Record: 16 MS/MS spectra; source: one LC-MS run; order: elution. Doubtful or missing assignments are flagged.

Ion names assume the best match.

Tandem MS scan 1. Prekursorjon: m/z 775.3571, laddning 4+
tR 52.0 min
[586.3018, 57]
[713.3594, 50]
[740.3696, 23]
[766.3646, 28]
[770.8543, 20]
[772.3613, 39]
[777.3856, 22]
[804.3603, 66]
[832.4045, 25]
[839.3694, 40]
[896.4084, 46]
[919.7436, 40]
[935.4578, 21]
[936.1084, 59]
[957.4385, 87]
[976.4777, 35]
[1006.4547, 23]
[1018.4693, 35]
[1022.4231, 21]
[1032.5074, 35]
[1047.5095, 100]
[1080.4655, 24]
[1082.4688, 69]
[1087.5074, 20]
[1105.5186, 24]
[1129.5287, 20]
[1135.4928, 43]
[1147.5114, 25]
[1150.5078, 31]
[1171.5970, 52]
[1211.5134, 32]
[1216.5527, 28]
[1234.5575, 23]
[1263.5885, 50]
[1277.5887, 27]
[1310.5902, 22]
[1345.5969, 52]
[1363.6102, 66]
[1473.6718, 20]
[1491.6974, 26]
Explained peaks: y24^3 957.4385, y9 1082.4688, y14^2 804.3603, b11 1363.6102, b11-18 1345.5969, y7 896.4084, y23^3 919.7436, y14-64^2 772.3613, y9-64 1018.4693, b8 976.4777, y10 1211.5134, b10-18 1216.5527, b12 1491.6974, y10-64 1147.5114, y7-64 832.4045, b9 1105.5186, b10 1234.5575, y11 1310.5902, b16-18^2 935.4578, precursor-18^4 770.8543, b9-18 1087.5074, b12-18 1473.6718
Proposed sequence: EVLAYREDEEEKPAEVEGESEM[Oxidation]KEEK [0.90]
Mods: oxidation on M22
Elemental formula: C129H204N32O54S
Explained intensity: 54%
Bonds covered: 11 of 25
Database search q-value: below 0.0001
Measured neutral mass: 3097.399 Da

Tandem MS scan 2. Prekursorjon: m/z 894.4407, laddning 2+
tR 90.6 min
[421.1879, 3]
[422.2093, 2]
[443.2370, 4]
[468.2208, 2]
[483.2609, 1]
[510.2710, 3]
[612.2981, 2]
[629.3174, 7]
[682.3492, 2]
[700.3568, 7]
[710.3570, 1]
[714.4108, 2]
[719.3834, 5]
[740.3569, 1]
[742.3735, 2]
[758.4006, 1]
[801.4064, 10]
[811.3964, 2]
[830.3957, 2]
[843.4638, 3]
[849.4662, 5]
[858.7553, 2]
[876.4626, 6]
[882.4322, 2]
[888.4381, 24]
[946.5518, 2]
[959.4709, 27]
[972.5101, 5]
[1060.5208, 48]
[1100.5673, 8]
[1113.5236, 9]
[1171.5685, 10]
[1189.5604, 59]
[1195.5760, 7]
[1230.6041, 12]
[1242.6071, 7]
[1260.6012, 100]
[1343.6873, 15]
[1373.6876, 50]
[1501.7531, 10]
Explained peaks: y13 1260.6012, y12 1189.5604, y14 1373.6876, y11 1060.5208, y10 959.4709, y9 888.4381, y15 1501.7531, y8 801.4064, y7 700.3568, y6 629.3174, y5 443.2370, b6-18 510.2710, b10-18 882.4322, y6-17 612.2981, y15-18^2 742.3735, b9-18 811.3964, b8-18 710.3570
Proposed sequence: GTGAQLAETASTAWGGPGR [0.99]
Mods: none
Elemental formula: C75H118N24O27
Explained intensity: 76%
Bonds covered: 11 of 18
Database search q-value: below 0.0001
Measured neutral mass: 1786.867 Da

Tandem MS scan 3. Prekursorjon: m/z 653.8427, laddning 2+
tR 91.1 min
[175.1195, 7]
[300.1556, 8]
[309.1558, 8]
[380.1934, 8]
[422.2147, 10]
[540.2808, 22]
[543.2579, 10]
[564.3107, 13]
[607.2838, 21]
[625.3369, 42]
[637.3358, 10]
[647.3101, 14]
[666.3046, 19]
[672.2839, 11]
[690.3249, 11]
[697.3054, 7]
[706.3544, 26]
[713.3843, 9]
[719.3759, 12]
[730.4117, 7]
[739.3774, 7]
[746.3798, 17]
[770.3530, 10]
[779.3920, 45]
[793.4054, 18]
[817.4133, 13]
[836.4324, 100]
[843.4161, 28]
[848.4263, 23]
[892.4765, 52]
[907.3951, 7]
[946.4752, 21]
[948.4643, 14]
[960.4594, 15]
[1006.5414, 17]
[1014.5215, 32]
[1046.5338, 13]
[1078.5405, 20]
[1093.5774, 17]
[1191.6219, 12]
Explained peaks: y7 836.4324, y5 625.3369, y9 1006.5414, y10 1093.5774, int. PNPAYF 690.3249, int. PNPAY 543.2579, int. PNP 309.1558, int. PNPA 380.1934, y6 739.3774
Proposed sequence: AAASGIPNPAYFK [0.99]
Mods: none
Elemental formula: C61H91N15O17
Explained intensity: 29%
Bonds covered: 5 of 12
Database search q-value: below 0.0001
Measured neutral mass: 1305.671 Da

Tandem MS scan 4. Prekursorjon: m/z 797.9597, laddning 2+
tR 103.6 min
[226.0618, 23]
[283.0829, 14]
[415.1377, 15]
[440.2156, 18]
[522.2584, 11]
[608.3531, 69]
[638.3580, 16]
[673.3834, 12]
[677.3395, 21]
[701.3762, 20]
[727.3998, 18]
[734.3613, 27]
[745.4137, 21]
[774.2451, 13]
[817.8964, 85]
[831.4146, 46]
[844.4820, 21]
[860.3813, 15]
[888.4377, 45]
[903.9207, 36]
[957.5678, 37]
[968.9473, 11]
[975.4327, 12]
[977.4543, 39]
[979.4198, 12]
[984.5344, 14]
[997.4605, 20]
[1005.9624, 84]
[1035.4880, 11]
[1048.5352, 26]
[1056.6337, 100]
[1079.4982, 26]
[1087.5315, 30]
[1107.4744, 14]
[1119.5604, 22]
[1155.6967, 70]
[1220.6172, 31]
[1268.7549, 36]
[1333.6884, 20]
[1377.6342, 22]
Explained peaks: y9 1056.6337, y10 1155.6967, y5 608.3531, y8 957.5678, y6 745.4137, y7 844.4820, b4 440.2156, b6 638.3580, b5-17 522.2584
Proposed sequence: NPDLVVLVHPLHNK [0.90]
Mods: none
Elemental formula: C73H119N21O19
Explained intensity: 31%
Bonds covered: 6 of 13
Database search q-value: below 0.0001
Measured neutral mass: 1593.905 Da

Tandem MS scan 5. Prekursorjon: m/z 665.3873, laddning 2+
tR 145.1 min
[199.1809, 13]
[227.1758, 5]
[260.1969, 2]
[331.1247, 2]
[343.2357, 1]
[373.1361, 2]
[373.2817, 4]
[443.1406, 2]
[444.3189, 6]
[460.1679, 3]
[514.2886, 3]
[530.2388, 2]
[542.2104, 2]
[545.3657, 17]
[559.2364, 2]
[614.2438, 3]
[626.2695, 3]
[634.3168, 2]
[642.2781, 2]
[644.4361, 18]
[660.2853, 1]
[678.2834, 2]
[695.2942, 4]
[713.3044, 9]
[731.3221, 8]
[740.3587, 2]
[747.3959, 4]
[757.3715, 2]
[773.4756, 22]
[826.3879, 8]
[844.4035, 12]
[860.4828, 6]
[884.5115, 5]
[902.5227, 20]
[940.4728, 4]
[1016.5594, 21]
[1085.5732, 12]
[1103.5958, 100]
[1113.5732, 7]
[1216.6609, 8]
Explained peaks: y10 1103.5958, y7 773.4756, y9 1016.5594, y8 902.5227, y6 644.4361, y5 545.3657, a2 199.1809, y4 444.3189, y8-18 884.5115, b2 227.1758, y3 373.2817, b9-17 940.4728, int. SNEE 460.1679, y2 260.1969, int. SNE 331.1247, int. NEE 373.1361
Proposed sequence: LLSNEEVTALIK [0.99]
Mods: none
Elemental formula: C59H104N14O20
Explained intensity: 69%
Bonds covered: 9 of 11
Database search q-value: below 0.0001
Measured neutral mass: 1328.760 Da
Probable co-eluting peptide: IDGAILISGISDR [z=2] - y6 634.3168, y7 747.3959, y8 860.4828, y12 1216.6609

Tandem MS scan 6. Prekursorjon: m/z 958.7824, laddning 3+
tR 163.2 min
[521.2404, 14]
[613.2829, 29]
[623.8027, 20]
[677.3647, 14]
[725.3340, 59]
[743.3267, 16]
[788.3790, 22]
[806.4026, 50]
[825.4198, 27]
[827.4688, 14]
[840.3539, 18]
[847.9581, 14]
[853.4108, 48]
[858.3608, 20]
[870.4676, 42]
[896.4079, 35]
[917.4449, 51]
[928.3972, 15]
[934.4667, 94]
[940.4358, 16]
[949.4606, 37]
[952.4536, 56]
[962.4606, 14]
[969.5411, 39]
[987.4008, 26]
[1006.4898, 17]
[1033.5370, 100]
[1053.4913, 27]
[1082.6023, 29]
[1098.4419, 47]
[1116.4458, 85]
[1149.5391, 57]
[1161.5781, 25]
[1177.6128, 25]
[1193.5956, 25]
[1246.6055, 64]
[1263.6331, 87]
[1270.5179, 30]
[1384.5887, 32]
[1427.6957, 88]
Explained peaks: y9 1033.5370, y8 934.4667, b13 1116.4458, y8-17 917.4449, y7 806.4026, b13-18 1098.4419, y8-64 870.4676, y9-64 969.5411, b15 1270.5179, int. PGLSEE 613.2829, b12 987.4008, b11 858.3608, b11-18 840.3539, b10 743.3267, y6 677.3647
Proposed sequence: AAASAAGGDADEEPGLSEELVQEM[Oxidation]QALAK [0.90]
Mods: oxidation on M24
Elemental formula: C118H192N32O49S
Explained intensity: 43%
Bonds covered: 9 of 28
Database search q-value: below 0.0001
Measured neutral mass: 2873.325 Da
Probable co-eluting peptide: VTQSAYAQIVQFGMNEK [z=2] - y4 521.2404, y8 952.4536, y10 1193.5956, y12 1427.6957

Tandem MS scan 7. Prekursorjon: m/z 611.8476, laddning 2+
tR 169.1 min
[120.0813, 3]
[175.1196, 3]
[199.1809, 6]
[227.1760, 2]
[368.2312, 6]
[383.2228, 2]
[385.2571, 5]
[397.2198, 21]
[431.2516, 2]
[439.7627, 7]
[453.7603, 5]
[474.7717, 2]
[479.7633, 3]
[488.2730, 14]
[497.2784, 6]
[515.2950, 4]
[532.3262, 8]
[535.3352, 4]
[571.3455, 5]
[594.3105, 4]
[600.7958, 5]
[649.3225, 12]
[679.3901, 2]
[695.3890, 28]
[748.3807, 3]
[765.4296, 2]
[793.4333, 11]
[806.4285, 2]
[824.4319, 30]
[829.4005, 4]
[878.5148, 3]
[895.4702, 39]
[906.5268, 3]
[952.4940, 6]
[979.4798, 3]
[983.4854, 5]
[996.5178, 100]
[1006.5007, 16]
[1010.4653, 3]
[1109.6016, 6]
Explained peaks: y8 996.5178, y7 895.4702, y6 824.4319, y5 695.3890, y4 532.3262, y9 1109.6016, a2 199.1809, y3-17 368.2312, y3 385.2571, y4-17 515.2950, imm(F) 120.0813, y1 175.1196, b2 227.1760, y6-18 806.4285
Proposed sequence: LLTAEYFPLR [0.99]
Mods: none
Elemental formula: C59H91N13O15
Explained intensity: 61%
Bonds covered: 8 of 9
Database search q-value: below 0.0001
Measured neutral mass: 1221.681 Da

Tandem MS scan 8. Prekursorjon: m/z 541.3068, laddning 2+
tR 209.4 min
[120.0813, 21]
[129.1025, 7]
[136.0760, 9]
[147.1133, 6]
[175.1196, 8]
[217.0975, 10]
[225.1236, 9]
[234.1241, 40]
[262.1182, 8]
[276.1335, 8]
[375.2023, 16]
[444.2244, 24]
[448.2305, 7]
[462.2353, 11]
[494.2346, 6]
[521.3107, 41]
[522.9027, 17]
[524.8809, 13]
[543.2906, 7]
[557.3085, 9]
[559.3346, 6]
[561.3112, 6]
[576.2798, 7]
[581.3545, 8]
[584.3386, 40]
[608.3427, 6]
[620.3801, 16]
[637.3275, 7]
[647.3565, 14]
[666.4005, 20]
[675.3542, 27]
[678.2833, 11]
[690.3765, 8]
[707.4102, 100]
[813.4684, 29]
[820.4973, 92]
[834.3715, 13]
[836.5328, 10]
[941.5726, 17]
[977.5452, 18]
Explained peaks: y7 707.4102, y8 820.4973, y5 521.3107, a2 234.1241, b4-18 444.2244, imm(F) 120.0813, y6 620.3801, b3 375.2023, b4 462.2353, b2 262.1182, y7-17 690.3765, int. FGA 276.1335, b5-18 543.2906, y1-18 129.1025, b5 561.3112, y1 147.1133
Proposed sequence: NFLSVFGAVK [0.99]
Mods: none
Elemental formula: C52H80N12O13
Explained intensity: 56%
Bonds covered: 5 of 9
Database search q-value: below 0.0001
Measured neutral mass: 1080.599 Da

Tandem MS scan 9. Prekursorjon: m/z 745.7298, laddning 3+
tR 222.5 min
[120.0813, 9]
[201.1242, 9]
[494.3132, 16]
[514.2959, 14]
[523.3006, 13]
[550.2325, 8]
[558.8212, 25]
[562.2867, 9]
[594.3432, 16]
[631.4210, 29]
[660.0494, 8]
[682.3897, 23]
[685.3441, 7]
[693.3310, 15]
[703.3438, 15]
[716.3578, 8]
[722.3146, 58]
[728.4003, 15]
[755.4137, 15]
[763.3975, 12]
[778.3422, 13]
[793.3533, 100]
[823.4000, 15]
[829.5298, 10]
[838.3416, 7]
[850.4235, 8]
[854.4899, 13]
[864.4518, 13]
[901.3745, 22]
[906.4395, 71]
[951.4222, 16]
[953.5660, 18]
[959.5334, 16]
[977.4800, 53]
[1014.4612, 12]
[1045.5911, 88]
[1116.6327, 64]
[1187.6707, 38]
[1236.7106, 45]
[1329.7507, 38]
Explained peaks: y7 793.3533, b10 1045.5911, y8 906.4395, b11 1116.6327, y6 722.3146, y9 977.4800, b14 1329.7507, b12 1187.6707, b6 631.4210, b8 829.5298, y5 562.2867, y17-18^2 850.4235
Proposed sequence: LPLPPLPTSEAAAALAC[Carbamidomethyl]SEAQK [0.85]
Mods: carbamidomethylation on C17
Elemental formula: C98H163N25O32S
Explained intensity: 58%
Bonds covered: 10 of 21
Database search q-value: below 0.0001
Measured neutral mass: 2234.168 Da

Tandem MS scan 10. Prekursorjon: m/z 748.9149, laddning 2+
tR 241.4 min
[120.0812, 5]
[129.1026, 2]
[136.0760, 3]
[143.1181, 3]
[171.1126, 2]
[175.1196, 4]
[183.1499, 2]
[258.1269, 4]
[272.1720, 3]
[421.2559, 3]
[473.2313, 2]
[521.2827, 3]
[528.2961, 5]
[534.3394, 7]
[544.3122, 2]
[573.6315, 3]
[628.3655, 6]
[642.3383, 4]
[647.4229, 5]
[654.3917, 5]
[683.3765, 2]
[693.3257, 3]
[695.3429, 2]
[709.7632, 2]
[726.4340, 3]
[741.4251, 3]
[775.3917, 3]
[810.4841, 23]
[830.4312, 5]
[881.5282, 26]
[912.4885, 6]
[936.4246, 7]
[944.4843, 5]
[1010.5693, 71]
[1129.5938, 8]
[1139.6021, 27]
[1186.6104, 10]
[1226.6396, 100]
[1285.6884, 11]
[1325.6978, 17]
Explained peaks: b10 1010.5693, y11-17 1139.6021, y8 881.5282, y7 810.4841, y10^2 528.2961, y1 175.1196, y2 272.1720
Proposed sequence: RSPTSSAIPLQSPR [0.70]
Measured neutral mass: 1495.815 Da

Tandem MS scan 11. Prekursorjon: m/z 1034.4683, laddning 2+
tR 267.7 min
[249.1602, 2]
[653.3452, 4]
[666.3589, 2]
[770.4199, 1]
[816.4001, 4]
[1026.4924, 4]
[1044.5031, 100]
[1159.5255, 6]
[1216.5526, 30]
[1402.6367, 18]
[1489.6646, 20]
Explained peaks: y8 1044.5031, y10 1216.5526, y12 1489.6646, y11 1402.6367, y9 1159.5255, y5 653.3452, y8-18 1026.4924, a2 249.1602
Proposed sequence: YLSNTSWGDPMYSIMFR [0.90]
Mods: none
Elemental formula: C94H134N22O27S2
Explained intensity: 96%
Bonds covered: 6 of 16
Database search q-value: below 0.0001
Measured neutral mass: 2066.922 Da

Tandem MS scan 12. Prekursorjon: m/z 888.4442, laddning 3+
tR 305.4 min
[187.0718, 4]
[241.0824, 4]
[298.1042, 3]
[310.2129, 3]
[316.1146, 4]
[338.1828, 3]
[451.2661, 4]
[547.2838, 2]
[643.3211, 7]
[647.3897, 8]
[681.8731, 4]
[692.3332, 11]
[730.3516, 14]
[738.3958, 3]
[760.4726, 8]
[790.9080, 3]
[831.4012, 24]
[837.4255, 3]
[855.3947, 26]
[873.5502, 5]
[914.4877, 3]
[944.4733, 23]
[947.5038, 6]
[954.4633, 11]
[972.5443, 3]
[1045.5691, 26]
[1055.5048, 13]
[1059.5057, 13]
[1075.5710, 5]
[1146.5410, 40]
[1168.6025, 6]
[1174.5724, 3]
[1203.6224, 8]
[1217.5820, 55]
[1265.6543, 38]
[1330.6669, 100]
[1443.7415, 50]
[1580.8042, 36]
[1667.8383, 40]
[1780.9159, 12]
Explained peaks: y12 1330.6669, y11 1217.5820, y13 1443.7415, y10 1146.5410, y15 1667.8383, y14 1580.8042, y19^2 1045.5691, y7 831.4012, y8 944.4733, y6 730.3516, y9 1059.5057, y16 1780.9159, int. PVILSH 647.3897, y5 643.3211, y17^2 947.5038, int. EG 187.0718, b3 316.1146, int. ILSH 451.2661, b2-18 241.0824, b3-18 298.1042, int. LSH 338.1828, y14^2 790.9080, int. PVI 310.2129
Proposed sequence: EEGEEPVILSHILASDLTSGYTFR [0.99]
Mods: none
Elemental formula: C118H183N29O41
Explained intensity: 76%
Bonds covered: 15 of 23
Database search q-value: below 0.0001
Measured neutral mass: 2662.311 Da

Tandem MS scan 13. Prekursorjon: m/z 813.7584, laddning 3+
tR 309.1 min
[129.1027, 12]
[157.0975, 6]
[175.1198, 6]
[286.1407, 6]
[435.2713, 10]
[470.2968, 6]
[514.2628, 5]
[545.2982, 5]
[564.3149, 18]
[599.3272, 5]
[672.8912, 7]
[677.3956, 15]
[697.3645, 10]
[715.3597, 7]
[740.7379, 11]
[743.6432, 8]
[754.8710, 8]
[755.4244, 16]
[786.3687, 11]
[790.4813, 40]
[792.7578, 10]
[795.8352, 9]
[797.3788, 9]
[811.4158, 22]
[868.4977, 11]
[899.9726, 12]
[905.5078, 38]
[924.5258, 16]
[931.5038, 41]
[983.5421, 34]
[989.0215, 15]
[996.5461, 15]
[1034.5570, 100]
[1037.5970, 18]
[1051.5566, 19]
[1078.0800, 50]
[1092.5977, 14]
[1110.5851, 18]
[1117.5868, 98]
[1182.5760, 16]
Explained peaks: y8 1034.5570, y9-64 1117.5868, y6 790.4813, y7 905.5078, b9 983.5421, y4 564.3149, b7 755.4244, y5 677.3956, a2 129.1027, b8 868.4977, y12^2 786.3687, y3 435.2713, int. LDKL 470.2968, b3 286.1407, b2 157.0975, y1 175.1198
Proposed sequence: GVELDKLLDM[Oxidation]KM[Oxidation]EDLLELFR [0.99]
Mods: oxidation on M10 and oxidation on M12
Elemental formula: C107H179N25O35S2
Explained intensity: 55%
Bonds covered: 12 of 19
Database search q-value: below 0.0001
Measured neutral mass: 2438.253 Da

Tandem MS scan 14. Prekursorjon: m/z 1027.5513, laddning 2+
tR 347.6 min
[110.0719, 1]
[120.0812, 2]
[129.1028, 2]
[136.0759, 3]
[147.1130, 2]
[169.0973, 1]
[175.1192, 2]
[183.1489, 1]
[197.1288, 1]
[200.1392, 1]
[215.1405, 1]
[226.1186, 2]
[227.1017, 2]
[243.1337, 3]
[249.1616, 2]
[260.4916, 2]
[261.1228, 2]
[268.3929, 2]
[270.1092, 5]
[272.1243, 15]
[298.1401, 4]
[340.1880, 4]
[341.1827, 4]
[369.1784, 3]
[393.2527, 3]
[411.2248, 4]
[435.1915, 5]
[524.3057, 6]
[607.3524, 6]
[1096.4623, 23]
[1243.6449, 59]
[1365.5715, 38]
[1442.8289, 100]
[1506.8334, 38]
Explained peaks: y14-64 1442.8289, b12 1243.6449, y14 1506.8334, b3 272.1243, b4 435.1915, int. PAE 298.1401, int. LPAE 411.2248, y3 393.2527, imm(Y) 136.0759, imm(F) 120.0812, y1-18 129.1028, y1 147.1130
Proposed sequence: DGVYLPAELLTASM[Oxidation]LAFVK [0.90]
Mods: oxidation on M14
Elemental formula: C95H152N20O28S
Explained intensity: 68%
Bonds covered: 6 of 18
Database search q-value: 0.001
Measured neutral mass: 2053.088 Da

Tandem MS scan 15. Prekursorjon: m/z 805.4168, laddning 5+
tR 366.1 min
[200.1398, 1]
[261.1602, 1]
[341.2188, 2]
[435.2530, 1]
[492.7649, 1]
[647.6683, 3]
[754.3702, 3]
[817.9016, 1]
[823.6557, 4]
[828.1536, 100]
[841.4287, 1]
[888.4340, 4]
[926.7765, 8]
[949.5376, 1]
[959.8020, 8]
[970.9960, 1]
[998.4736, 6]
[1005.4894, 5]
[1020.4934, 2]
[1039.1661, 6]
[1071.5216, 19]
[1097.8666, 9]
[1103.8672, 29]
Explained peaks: y29^3 1103.8672, y28^3 1071.5216, y25^3 959.8020, y24^3 926.7765, y27^3 1039.1661, y26^3 1005.4894, y23^3 888.4340, y17^3 647.6683, b3 341.2188, y17^2 970.9960, a2 200.1398, int. LF 261.1602, y15-17^2 841.4287, y8^2 435.2530, y9^2 492.7649
Proposed sequence: NLLFLLPPTHVDMETFVDEIGRFPQEDRPLADAAR [0.90]
Mods: none
Elemental formula: C181H280N48O54S
Explained intensity: 42%
Bonds covered: 11 of 34
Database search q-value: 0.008
Measured neutral mass: 4022.048 Da

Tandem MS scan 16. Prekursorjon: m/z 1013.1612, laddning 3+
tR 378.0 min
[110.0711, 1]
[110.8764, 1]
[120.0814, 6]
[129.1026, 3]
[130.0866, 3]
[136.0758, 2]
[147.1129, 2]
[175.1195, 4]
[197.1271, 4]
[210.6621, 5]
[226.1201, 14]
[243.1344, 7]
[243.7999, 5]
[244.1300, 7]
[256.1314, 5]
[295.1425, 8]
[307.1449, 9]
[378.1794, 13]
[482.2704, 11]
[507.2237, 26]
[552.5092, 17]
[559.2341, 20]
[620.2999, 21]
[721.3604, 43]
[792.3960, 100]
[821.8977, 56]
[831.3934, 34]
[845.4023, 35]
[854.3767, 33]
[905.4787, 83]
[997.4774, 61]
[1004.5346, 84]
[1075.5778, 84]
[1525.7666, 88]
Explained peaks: y7 792.3960, y9 1004.5346, y10 1075.5778, y8 905.4787, y6 721.3604, y4 507.2237, y5 620.2999, int. PASSES 559.2341, b3-18 226.1201, y3 378.1794, y2 307.1449, b3 244.1300, int. LE 243.1344, imm(F) 120.0814, int. PAS 256.1314, int. PV 197.1271, y1-18 129.1026, y1-17 130.0866, y1 147.1129
Proposed sequence: GSVFPASSESPVSTAATDAAEAVIATLEAC[Carbamidomethyl]K [0.90]
Mods: carbamidomethylation on C30
Elemental formula: C129H209N33O49S
Explained intensity: 60%
Bonds covered: 11 of 30
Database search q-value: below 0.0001
Measured neutral mass: 3036.462 Da

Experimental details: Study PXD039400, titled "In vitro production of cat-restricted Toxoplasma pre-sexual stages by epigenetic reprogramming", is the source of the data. The study covers Homo sapiens and Toxoplasma gondii RH. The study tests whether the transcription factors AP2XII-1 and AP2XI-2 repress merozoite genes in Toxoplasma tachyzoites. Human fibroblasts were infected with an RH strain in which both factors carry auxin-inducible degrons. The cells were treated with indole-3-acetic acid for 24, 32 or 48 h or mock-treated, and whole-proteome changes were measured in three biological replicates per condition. Conditions of this sample: strain: RH AP2XII-1 mAID / AP2XI-2 mAID; material: infected human foreskin fibroblast cells; genotype: AP2XII-1 and AP2XI-2 conditional double knockdown (auxin-inducible degron); treatment: indole-3-acetic acid (AP2 depletion); time: 48 h; medium: DMEM with 10% fetal bovine serum. Digest: trypsin. The instrument was Q Exactive HF.